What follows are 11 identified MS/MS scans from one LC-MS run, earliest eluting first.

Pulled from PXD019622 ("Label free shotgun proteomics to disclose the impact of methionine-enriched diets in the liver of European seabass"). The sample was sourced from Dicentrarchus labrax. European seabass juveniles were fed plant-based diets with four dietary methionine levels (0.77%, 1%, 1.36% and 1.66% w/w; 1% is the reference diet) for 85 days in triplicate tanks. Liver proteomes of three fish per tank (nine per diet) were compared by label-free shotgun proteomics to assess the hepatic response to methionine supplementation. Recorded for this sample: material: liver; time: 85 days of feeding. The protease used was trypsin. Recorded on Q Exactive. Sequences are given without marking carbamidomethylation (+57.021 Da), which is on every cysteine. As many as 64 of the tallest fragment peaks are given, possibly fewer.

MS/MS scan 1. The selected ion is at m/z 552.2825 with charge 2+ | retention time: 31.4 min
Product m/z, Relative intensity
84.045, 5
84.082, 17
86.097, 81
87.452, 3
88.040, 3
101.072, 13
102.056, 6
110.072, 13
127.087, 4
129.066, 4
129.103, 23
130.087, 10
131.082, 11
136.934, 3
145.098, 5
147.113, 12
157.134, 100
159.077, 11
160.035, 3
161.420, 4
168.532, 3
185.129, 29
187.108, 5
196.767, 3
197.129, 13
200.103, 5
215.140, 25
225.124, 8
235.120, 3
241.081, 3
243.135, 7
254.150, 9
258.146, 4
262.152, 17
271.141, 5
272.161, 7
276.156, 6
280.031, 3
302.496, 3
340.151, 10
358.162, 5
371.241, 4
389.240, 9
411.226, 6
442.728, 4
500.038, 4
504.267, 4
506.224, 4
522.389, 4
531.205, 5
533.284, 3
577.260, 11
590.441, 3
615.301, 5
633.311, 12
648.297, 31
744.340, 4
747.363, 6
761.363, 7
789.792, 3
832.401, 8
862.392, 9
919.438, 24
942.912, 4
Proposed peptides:
- ALSAQEDLEK (prob. 99%)
Identified fragments: 157.134 = a2 | 86.097 = L/I immonium | 185.129 = b2 | 215.140 = internal LE-CO | 919.438 = y8 | 129.103 = y1-H2O | 84.082 = K-NH3 immonium | 101.072 = Q immonium | 147.113 = y1 | 633.311 = y5 | 131.082 = internal SA-CO | 159.077 = internal SA | 130.087 = y1-NH3 | 340.151 = internal EDL-H2O | 389.240 = y3 | 254.150 = b3-H2O | 225.124 = internal LE-H2O | 832.401 = y7 | 272.161 = b3 | 761.363 = y6 | 243.135 = internal LE | 276.156 = y2 | 102.056 = E immonium | 84.045 = E-H2O immonium | 358.162 = internal EDL | 200.103 = internal AQ | 615.301 = y5-H2O | 504.267 = y4 | 744.340 = y6-NH3 | 258.146 = y2-H2O | 88.040 = D immonium

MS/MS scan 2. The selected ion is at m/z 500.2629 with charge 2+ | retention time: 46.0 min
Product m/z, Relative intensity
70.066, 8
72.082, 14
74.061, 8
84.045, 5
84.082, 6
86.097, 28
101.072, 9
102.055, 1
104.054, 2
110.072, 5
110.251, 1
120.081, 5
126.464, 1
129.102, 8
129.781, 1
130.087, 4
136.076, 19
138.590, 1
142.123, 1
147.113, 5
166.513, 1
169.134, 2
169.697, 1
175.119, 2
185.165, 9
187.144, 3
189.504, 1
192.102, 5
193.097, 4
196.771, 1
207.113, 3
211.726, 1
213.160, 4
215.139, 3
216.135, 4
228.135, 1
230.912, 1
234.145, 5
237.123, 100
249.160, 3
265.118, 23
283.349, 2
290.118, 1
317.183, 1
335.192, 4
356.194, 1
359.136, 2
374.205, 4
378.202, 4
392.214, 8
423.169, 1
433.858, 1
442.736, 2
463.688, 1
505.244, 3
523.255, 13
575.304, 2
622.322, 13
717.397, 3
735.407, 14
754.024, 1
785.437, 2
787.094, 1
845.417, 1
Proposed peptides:
- TYLVMGTSK (prob. 99%)
Identified fragments: 237.123 = a2 | 86.097 = L/I immonium | 265.118 = b2 | 136.076 = Y immonium | 72.082 = V immonium | 735.407 = y7 | 622.322 = y6 | 523.255 = y5 | 185.165 = internal LV-CO | 392.214 = y4 | 74.061 = a1 | 129.102 = y1-H2O | 84.082 = K-NH3 immonium | 147.113 = y1 | 234.145 = y2 | 213.160 = internal LV | 374.205 = y4-H2O | 335.192 = y3 | 130.087 = y1-NH3 | 378.202 = b3 | 216.135 = y2-H2O | 505.244 = y5-H2O | 717.397 = y7-H2O | 104.054 = M immonium | 317.183 = y3-H2O | 290.118 = internal MGT

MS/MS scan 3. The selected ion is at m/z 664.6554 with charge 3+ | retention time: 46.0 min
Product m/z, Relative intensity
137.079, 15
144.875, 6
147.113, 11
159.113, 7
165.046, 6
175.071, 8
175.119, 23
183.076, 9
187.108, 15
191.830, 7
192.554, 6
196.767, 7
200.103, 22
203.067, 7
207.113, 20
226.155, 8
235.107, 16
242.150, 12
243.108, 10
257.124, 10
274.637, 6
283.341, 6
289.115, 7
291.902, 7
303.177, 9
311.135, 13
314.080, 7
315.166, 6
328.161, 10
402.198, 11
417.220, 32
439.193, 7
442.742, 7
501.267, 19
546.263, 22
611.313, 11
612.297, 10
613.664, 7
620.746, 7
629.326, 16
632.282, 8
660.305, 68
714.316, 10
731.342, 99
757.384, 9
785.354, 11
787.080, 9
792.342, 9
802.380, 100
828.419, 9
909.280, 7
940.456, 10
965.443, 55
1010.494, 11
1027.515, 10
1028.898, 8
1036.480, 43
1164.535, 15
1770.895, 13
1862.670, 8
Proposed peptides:
- VSSNLQQAQAYAANENQR (prob. 99%)
Identified fragments: 802.380 = y7 | 731.342 = y6 | 660.305 = y5 | 965.443 = y8 | 1036.480 = y9 | 417.220 = y3 | 175.119 = y1 | 200.103 = internal QA | 546.263 = y4 | 207.113 = internal AY-CO | 501.267 = b5 | 235.107 = internal AY | 629.326 = b6 | 187.108 = b2 | 1164.535 = y10 | 242.150 = internal LQ | 1010.494 = b10-NH3 | 785.354 = y7-NH3 | 402.198 = internal SSNL | 611.313 = b6-H2O | 1027.515 = b10 | 243.108 = internal NQ | 257.124 = internal QQ | 714.316 = y6-NH3 | 612.297 = b6-NH3 | 328.161 = internal QQA | 303.177 = y2 | 757.384 = b7 | 828.419 = b8 | 175.071 = internal SS | 159.113 = a2 | 289.115 = internal SSN | 315.166 = internal SNL

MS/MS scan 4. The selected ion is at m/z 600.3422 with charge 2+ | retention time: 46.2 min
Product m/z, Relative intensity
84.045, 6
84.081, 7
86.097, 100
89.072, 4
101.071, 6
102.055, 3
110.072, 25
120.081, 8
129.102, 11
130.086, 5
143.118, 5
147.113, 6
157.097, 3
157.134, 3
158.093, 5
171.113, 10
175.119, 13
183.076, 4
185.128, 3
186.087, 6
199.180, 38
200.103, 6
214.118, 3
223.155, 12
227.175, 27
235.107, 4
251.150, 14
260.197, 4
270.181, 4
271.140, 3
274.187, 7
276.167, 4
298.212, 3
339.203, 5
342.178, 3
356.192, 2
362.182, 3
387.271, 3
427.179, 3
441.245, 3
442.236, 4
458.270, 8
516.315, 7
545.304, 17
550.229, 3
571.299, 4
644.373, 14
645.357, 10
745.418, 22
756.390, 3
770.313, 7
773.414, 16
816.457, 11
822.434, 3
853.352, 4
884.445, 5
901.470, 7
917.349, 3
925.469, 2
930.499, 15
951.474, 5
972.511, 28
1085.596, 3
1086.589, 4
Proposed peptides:
- IGVNATVSPVSR (prob. 98%)
Identified fragments: 86.097 = L/I immonium | 745.418 = y7 | 545.304 = y5 | 930.499 = y9 | 644.373 = y6 | 175.119 = y1 | 816.457 = y8 | 171.113 = b2 | 458.270 = y4 | 158.093 = y1-NH3 | 143.118 = a2 | 1086.589 = y11 | 270.181 = b3 | 271.140 = internal GVN | 441.245 = y4-NH3 | 822.434 = b9-NH3 | 342.178 = internal GVNA
Likely interfering peptide: ILAQQEEIVR [z=2] - 227.175 = b2 | 274.187 = y2 | 298.212 = b3 | 387.271 = y3 | 516.315 = y4 | 645.357 = y5 | 773.414 = y6 | 901.470 = y7 | 972.511 = y8 | 1085.596 = y9

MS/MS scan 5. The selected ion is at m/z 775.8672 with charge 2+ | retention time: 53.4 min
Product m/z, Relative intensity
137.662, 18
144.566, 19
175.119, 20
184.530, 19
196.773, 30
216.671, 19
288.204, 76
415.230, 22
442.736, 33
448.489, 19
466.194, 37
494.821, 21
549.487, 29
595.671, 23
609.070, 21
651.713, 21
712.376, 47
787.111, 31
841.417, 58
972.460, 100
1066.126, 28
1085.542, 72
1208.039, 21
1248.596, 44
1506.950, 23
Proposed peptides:
- SSQYLMETAHDLR (prob. 99%)
Identified fragments: 972.460 = y8 | 288.204 = y2 | 1085.542 = y9 | 841.417 = y7 | 712.376 = y6 | 1248.596 = y10 | 466.194 = b4 | 175.119 = y1

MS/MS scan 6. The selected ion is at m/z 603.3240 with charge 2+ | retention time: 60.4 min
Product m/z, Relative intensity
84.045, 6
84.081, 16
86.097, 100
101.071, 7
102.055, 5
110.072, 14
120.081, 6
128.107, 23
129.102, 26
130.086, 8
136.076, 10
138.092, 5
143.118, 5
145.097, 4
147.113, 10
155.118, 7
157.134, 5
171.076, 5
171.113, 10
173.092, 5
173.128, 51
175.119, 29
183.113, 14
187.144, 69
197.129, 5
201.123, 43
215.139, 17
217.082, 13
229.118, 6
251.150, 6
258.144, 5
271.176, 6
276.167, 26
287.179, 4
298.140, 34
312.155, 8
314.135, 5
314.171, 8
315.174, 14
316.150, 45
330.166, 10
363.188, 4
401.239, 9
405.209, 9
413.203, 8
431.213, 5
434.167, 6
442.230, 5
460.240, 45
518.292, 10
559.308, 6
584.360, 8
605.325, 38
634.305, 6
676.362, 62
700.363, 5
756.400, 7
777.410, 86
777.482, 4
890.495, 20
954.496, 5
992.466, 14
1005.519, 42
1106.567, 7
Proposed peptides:
- VTDLTASLETR (prob. 99%)
Identified fragments: 86.097 = L/I immonium | 777.410 = y7 | 187.144 = internal LT-CO | 676.362 = y6 | 173.128 = a2 | 316.150 = b3 | 201.123 = b2 | 1005.519 = y9 | 605.325 = y5 | 298.140 = b3-H2O | 175.119 = y1 | 276.167 = y2 | 890.495 = y8 | 215.139 = internal LT | 183.113 = b2-H2O | 217.082 = internal TD | 518.292 = y4 | 330.166 = internal TDL | 405.209 = y3 | 312.155 = internal TDL-H2O | 1106.567 = y10 | 229.118 = internal DL | 84.045 = E-H2O immonium | 431.213 = internal TDLT | 102.055 = E immonium | 173.092 = internal TA | 197.129 = internal LT-H2O | 145.097 = internal TA-CO

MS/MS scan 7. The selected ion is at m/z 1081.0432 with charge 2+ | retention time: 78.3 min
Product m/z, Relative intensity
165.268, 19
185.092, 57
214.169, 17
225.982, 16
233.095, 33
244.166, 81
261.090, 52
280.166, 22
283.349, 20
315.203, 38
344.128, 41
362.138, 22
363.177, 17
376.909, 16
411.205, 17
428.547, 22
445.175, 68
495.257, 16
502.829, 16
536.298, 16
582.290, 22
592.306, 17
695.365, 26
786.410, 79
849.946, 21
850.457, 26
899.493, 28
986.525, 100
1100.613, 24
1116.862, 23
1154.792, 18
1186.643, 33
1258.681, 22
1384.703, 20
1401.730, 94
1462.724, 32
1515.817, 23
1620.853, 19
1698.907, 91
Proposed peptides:
- METTPSLGSASISISQQQAPK (prob. 99%)
Identified fragments: 986.525 = y9 | 1401.730 = y14 | 1698.907 = y17 | 244.166 = y2 | 786.410 = y7 | 445.175 = b4-H2O | 185.092 = internal PS | 261.090 = b2 | 344.128 = b3-H2O | 315.203 = y3 | 1186.643 = y11 | 233.095 = a2 | 899.493 = y8 | 362.138 = b3 | 1384.703 = y14-NH3

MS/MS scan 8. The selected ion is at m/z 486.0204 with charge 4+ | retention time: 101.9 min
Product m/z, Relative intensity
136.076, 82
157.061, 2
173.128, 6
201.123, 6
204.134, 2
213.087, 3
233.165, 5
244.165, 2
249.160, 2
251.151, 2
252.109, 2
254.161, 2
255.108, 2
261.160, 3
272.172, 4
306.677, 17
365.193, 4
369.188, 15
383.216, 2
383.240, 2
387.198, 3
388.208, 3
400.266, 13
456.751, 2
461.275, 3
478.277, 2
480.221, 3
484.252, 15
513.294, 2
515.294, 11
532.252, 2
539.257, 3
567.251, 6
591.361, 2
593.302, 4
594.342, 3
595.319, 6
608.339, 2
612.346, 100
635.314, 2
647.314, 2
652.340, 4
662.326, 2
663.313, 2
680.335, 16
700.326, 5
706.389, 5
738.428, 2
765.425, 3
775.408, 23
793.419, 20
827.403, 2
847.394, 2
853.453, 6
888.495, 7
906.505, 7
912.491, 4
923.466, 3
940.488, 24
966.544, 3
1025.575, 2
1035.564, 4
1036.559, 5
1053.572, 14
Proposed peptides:
- ISDLNHLLFLYPDRPK (prob. 99%)
Identified fragments: 612.346 = y5 | 136.076 = Y immonium | 775.408 = y6 | 793.419 = b7 | 306.677 = y5++ | 680.335 = b6 | 369.188 = internal PDR | 1053.572 = b9 | 400.266 = y3 | 515.294 = y4 | 888.495 = y7 | 906.505 = b8 | 173.128 = a2 | 201.123 = b2 | 595.319 = y5-NH3 | 233.165 = internal LF-CO | 1036.559 = y8 13C | 652.340 = a6 | 365.193 = internal LNH | 1035.564 = y8 | 261.160 = internal LF | 388.208 = y6++ | 765.425 = a7 | 480.221 = internal DLNH | 594.342 = y5-H2O | 213.087 = internal PD | 478.277 = internal LNHL | 663.313 = b6-NH3 | 244.165 = y2 | 383.240 = y3-NH3 | 1025.575 = a9 | 532.252 = internal YPDR | 254.161 = internal RP | 662.326 = b6-H2O | 251.151 = internal HL | 252.109 = internal NH

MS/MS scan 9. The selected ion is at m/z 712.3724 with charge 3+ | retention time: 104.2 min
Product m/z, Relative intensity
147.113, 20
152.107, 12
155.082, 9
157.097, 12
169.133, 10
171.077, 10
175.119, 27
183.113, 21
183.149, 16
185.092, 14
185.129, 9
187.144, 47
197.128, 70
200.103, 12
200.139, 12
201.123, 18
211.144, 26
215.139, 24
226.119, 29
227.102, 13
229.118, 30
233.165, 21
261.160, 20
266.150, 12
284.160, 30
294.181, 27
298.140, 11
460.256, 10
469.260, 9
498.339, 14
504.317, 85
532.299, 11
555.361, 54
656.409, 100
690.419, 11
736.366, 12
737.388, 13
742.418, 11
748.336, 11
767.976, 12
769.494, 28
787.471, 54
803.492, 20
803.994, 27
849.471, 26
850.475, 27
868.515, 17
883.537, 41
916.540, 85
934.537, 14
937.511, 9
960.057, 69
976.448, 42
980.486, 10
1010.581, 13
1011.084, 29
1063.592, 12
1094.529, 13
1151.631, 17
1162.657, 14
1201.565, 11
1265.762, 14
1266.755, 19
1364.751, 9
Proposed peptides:
- LDANYRENPQFPSVPLFK (prob. 90%)
Identified fragments: 504.317 = y4 | 787.471 = y7 | 976.448 = b8 | 229.118 = b2 | 284.160 = internal PSV | 294.181 = y2 | 147.113 = y1 | 201.123 = a2 | 934.537 = y8 | 266.150 = internal PSV-H2O | 690.419 = y6 | 1201.565 = b10

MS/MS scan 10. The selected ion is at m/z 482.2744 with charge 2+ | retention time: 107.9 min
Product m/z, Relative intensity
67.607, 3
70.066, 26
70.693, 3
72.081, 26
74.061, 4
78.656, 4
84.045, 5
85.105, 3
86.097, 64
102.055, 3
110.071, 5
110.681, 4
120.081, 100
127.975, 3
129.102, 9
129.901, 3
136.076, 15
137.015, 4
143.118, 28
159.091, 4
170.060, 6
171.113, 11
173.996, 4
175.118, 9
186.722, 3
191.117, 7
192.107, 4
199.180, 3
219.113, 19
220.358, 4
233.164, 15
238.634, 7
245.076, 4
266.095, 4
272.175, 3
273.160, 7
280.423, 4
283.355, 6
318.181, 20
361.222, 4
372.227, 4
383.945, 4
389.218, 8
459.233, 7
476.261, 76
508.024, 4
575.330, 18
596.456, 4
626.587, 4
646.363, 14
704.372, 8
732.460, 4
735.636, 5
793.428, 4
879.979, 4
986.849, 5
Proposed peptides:
- GLFAVPFGR (prob. 99%)
Identified fragments: 120.081 = F immonium | 476.261 = y4 | 86.097 = L/I immonium | 143.118 = a2 | 70.066 = P immonium | 72.081 = V immonium | 318.181 = b3 | 219.113 = internal FA | 575.330 = y5 | 646.363 = y6 | 171.113 = b2 | 175.118 = y1 | 389.218 = b4 | 191.117 = internal FA-CO | 238.634 = y4++ | 459.233 = y4-NH3 | 361.222 = a4 | 793.428 = y7

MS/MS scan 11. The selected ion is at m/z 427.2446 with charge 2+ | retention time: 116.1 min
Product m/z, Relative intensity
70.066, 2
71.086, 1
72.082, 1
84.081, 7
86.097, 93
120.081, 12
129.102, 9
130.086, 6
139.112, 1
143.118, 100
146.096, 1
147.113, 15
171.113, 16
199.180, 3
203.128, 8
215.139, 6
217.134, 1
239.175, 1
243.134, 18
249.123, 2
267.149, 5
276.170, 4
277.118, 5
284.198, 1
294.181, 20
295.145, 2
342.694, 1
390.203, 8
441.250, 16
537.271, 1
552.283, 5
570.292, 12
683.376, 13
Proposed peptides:
- GLLEFFK (prob. 99%)
Identified fragments: 143.118 = a2 | 86.097 = L/I immonium | 294.181 = y2 | 243.134 = internal LE | 171.113 = b2 | 441.250 = y3 | 147.113 = y1 | 683.376 = y5 | 570.292 = y4 | 120.081 = F immonium | 129.102 = y1-H2O | 390.203 = internal LEF | 84.081 = K-NH3 immonium | 215.139 = internal LE-CO | 130.086 = y1-NH3 | 267.149 = internal FF-CO | 552.283 = y4-H2O | 277.118 = internal EF | 276.170 = y2-H2O | 249.123 = internal EF-CO | 295.145 = internal FF | 284.198 = b3 | 537.271 = internal LEFF